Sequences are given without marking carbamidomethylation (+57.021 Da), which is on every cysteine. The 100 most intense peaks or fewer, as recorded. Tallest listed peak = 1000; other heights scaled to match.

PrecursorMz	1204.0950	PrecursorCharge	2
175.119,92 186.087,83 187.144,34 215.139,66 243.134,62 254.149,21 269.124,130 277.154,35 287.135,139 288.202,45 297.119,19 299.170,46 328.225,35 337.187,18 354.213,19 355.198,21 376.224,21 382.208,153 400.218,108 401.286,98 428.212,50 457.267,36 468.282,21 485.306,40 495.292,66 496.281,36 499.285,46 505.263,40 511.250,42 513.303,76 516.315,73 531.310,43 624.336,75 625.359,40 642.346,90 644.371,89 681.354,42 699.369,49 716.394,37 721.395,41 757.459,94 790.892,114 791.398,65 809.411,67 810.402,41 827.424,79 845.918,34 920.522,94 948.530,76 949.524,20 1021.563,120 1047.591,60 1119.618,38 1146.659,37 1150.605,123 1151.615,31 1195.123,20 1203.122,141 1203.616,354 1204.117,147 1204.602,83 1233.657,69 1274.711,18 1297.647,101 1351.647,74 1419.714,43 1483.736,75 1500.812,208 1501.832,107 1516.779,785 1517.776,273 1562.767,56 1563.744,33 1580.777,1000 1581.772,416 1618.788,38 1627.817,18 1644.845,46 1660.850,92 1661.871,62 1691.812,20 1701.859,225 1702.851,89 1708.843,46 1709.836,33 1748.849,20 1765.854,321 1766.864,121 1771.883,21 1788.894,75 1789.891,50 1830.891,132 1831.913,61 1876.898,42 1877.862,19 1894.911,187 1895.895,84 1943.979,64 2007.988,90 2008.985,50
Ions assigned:
175.119 → y(1) +R
288.202 → y(2) +L
401.286 → y(3) +I
516.315 → y(4) +D
644.371 → y(5) +Q
757.459 → y(6) +L
920.522 → y(7) +Y
1021.563 → y(8) +T
1150.605 → y(9) +E
1297.647 → y(10) +M[Oxidation]
1483.736 → y(11) +W
1580.777 → y(12) +P
790.892 → y(12)²⁺
1708.843 → y(13) +Q
1765.854 → y(14) +G
1894.911 → y(15) +E
2007.988 → y(16) +L
186.087 → b(2) +GQ
287.135 → b(3) +T
400.218 → b(4) +L
513.303 → b(5) +L
642.346 → b(6) +E
699.369 → b(7) +G
827.424 → b(8) +Q
499.285 → y(4)-NH3
1516.779 → y(12)-CH4SO
1562.767 → y(12)-H2O
1563.744 → y(12)-NH3
1644.845 → y(13)-CH4SO
1691.812 → y(13)-NH3
845.918 → y(13)-H2O²⁺
1701.859 → y(14)-CH4SO
1748.849 → y(14)-NH3
1830.891 → y(15)-CH4SO
1876.898 → y(15)-H2O
1877.862 → y(15)-NH3
1943.979 → y(16)-CH4SO
269.124 → b(3)-H2O
382.208 → b(4)-H2O
495.292 → b(5)-H2O
496.281 → b(5)-NH3
624.336 → b(6)-H2O
681.354 → b(7)-H2O
809.411 → b(8)-H2O
810.402 → b(8)-NH3
485.306 → a(5)
187.144 → internal TL-CO
215.139 → internal TL
243.134 → internal LE
277.154 → internal YL
328.225 → internal TLL
428.212 → internal LEGQ
457.267 → internal TLLE
791.398 → y(12)²⁺ 13C
1151.615 → y(9) 13C
1517.776 → y(12)-CH4SO 13C
1581.772 → y(12) 13C
1702.851 → y(14)-CH4SO 13C
1709.836 → y(13) 13C
1766.864 → y(14) 13C
2008.985 → y(16) 13C
Best match: GQTLLEGQPWM[Oxidation]ETYLQDILR
Estimated probability: 0.99
Modifications: oxidation on M11
Explained intensity: 74%
Bonds covered: 18 of 19
From protein: Collagen alpha-6(VI) chain (COL6A6, A6NMZ7)
Residues: 1200-1219
Species: Homo sapiens
Residues whose order the peaks leave open: G1-Q2

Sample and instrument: Sample organism: Homo sapiens. Conditions of this sample: material: lung tissue; clinical group: lung adenocarcinoma tumor; method: nanoLC-MS/MS, Q Exactive Plus, data-dependent, label-free. Digestion enzyme: trypsin. The fragmentation method was HCD.